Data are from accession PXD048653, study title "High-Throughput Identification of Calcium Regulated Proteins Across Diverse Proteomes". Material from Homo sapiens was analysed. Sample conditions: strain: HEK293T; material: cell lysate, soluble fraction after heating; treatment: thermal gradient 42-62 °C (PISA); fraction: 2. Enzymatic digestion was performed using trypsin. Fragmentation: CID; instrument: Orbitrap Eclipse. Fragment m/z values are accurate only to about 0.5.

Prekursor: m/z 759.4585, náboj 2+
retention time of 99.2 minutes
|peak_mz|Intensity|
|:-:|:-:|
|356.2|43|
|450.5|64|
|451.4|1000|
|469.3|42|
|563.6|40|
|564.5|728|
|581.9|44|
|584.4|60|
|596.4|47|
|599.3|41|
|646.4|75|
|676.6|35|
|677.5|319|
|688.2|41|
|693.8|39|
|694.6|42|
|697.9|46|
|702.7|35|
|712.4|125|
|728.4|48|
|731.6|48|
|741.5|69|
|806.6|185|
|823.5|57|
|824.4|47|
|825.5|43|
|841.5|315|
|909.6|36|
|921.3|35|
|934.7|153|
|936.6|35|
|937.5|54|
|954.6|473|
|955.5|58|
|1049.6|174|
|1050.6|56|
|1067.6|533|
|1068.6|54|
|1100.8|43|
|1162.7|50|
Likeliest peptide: ILELDQELIK[TMTpro] - 99%
Calculated monoisotopic mass: 1516.9037 Da; Precursor error: -0.8 ppm; Share of listed intensity explained: 84%; Bonds covered: 8 of 9; Protein match: DNA repair protein RAD50 (RAD50, Q92878); Measured neutral mass: 1516.902 Da
Fragment ions:
y1+ 451.4
y2+ 564.5
b9+ 1067.6
b8+ 954.6
y3+ 677.5
b7+ 841.5
y4+ 806.6
y6+ 1049.6
y5+ 934.7
b6+ 712.4
y8++ 646.4
b5+ 584.4
b8+ isotope 955.5
b7-H2O+ 823.5
b9+ isotope 1068.6
b8-NH3+ 937.5
y7+ 1162.7
y7++ 581.9
b3+ 356.2
b4+ 469.3
b8-H2O+ 936.6